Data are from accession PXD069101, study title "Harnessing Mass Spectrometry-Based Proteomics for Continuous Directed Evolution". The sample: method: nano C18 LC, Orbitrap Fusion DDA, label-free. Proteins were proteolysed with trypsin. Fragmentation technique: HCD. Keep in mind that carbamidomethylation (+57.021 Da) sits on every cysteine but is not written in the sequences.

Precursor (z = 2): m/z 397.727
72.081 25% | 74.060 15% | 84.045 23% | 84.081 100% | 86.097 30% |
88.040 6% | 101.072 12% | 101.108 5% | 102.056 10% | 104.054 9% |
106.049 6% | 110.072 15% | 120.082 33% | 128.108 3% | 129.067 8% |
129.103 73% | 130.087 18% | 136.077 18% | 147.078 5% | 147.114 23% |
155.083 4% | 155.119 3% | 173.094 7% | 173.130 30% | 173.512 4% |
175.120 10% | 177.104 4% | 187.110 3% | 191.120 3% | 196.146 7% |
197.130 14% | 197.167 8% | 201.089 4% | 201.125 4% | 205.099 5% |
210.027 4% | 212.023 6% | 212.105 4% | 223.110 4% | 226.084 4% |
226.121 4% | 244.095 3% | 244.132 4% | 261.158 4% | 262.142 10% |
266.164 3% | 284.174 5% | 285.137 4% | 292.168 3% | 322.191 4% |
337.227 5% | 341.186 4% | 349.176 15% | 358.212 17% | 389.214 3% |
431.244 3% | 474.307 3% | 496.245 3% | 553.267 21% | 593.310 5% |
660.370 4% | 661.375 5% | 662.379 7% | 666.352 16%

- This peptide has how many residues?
  Peptide length = 7 residues.

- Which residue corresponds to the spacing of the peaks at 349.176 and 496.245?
  Gap of 147.069 observed, consistent with residue mass 147.068 for phenylalanine (F).

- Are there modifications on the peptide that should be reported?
  No, nothing to report.

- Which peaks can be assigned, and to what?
  - y1 +K, 147.114
- y2 +D, 262.142
- y3 +S, 349.176
- y4 +F, 496.245
- y5 +G, 553.267
- y6 +L, 666.352
- y1-H2O, 129.103
- y1-NH3, 130.087
- y2-H2O, 244.132
- a1, 101.108
- p-NH3 2+, 389.214
- immonium K-NH3, 84.081
- immonium L/I, 86.097
- immonium D, 88.040
- immonium F, 120.082

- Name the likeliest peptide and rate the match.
  * KLGFSDK [0.99]

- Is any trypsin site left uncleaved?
  Missed sites: 1, after K1.

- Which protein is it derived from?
  Carbamoyl phosphate synthase arginine-specific large chain (CPA2, P03965), residues 508 to 514.

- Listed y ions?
  y1, y2, y3, y4, y5 and y6.

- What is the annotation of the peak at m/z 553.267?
  It is y5 at m/z 553.267: the last 5 residues (GFSDK), charge 1+.